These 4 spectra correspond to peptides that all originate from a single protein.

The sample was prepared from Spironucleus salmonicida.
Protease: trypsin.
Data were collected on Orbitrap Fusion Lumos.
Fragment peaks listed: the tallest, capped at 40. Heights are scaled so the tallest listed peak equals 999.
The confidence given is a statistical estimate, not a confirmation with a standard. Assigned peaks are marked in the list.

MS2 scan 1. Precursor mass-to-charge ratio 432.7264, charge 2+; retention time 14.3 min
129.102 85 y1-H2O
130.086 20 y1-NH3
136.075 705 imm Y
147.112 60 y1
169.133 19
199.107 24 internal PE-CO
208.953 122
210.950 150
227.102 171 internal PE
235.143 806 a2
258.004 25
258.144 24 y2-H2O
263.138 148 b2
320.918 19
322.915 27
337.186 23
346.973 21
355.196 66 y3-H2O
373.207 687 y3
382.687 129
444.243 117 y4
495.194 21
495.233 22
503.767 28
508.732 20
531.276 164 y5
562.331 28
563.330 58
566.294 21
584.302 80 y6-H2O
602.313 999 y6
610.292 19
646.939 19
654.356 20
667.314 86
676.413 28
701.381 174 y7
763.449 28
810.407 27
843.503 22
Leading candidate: YVASAPEK, confident

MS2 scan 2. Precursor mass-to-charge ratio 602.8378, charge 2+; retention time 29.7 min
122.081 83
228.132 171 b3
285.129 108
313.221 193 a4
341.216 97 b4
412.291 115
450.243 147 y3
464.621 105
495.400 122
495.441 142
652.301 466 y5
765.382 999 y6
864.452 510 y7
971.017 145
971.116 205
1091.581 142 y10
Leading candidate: LGGLVLSDFQR, confident

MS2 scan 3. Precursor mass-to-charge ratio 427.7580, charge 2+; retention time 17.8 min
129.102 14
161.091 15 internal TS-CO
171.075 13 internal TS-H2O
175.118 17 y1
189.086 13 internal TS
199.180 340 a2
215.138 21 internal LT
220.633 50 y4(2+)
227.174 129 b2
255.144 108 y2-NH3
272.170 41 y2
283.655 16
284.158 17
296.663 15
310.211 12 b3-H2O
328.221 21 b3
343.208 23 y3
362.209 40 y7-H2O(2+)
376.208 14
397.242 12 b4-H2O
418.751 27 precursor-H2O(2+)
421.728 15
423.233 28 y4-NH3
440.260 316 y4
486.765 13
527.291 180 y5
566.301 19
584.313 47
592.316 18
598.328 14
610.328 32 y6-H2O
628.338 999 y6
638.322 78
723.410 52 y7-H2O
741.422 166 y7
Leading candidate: ILTSPAPR, confident

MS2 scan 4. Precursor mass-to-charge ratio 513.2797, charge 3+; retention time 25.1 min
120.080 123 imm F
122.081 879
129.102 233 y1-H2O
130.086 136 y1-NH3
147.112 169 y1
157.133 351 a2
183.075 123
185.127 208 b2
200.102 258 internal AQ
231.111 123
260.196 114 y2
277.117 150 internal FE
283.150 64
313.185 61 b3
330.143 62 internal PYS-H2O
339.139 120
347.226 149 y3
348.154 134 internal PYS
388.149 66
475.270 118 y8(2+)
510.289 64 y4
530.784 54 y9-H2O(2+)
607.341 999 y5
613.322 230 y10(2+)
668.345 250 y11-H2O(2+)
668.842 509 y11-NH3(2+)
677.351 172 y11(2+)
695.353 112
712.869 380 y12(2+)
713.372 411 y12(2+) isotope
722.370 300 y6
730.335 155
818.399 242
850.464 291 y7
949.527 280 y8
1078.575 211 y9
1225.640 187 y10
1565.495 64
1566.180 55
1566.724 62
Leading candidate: LAQFEVKDPYSIK, confident

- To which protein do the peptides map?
  Protein phosphatase 2A regulatory subunit (SS50377_14596, V6LMS8).

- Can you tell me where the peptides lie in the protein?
  ILTSPAPR (104-111), LGGLVLSDFQR (438-448), LAQFEVKDPYSIK (653-665), YVASAPEK (666-673).

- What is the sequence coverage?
  Residues covered: 40; residues in the protein: 709; coverage: 6%.